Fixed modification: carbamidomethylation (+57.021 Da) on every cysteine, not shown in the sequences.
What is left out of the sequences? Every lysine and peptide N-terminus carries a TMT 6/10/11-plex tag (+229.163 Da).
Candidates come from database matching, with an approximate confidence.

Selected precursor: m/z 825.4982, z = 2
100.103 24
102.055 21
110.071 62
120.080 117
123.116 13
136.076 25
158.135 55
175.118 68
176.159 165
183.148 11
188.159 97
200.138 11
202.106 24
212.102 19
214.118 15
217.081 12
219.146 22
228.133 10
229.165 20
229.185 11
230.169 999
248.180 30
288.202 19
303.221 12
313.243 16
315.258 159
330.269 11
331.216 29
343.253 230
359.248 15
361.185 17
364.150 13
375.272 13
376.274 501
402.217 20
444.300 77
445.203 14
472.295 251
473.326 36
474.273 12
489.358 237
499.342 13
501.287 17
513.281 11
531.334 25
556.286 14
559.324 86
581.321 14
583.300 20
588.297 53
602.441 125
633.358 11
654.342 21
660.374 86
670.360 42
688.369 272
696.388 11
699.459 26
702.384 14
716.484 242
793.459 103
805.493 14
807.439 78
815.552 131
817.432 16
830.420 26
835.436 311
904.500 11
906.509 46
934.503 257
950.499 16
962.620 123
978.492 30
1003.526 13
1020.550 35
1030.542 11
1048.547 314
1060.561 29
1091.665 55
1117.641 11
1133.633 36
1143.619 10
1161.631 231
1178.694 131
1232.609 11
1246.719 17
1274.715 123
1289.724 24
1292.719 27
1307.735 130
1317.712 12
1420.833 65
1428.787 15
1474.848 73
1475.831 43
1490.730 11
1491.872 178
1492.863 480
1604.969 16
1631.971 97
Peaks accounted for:
ion	m/z
intact tag	230.169
y1	376.274
b7	1048.547
b5	835.436
b4	688.369
b6	934.503
b2	472.295
y4	716.484
y2	489.358
b8	1161.631
b1	343.253
a1	315.258
y5	815.552
y8	1178.694
y9	1307.735
y3	602.441
b9	1274.715
y6	962.620
imm F	120.080
b3	559.324
a4	660.374
a5	807.439
a2	444.300
y7	1091.665
a6	906.509
b4-H2O	670.360
a8	1133.633
a7	1020.550
y4-NH3	699.459
a3	531.334
y9-H2O	1289.724
imm E	102.055
internal-FVN	361.185
a9	1246.719
b5-H2O	817.432
internal-VN	214.118
y1-NH3	359.248
internal-SEF	364.150
internal-FVNL	474.273
internal-ES	217.081
b7-H2O	1030.542
internal-NL-CO	200.138
internal-NL	228.133
b8-H2O	1143.619
Peptide matches:
  LESEFVNLLK (confidence 99%)
PTMs: only the fixed ones
Molecular formula: C71[13C]8H130N14[15N]2O21
Monoisotopic mass: 1648.9806 Da
Precursor mass error: +0.8 ppm
Explained intensity: 71%
Bonds covered: 9 of 9
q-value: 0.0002
Protein match: NACHT domain-containing protein (NEMVEDRAFT_v1g219373, A7SY65)
Organism: Nematostella vectensis
Observed mass: 1648.982 Da
Order not shown by the fragments: none

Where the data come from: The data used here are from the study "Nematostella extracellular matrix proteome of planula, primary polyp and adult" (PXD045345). Sample origin: Nematostella vectensis. The sample: material: decellularized mesoglea (extracellular matrix). Digestion: trypsin. For these measurements the instrument was Q Exactive.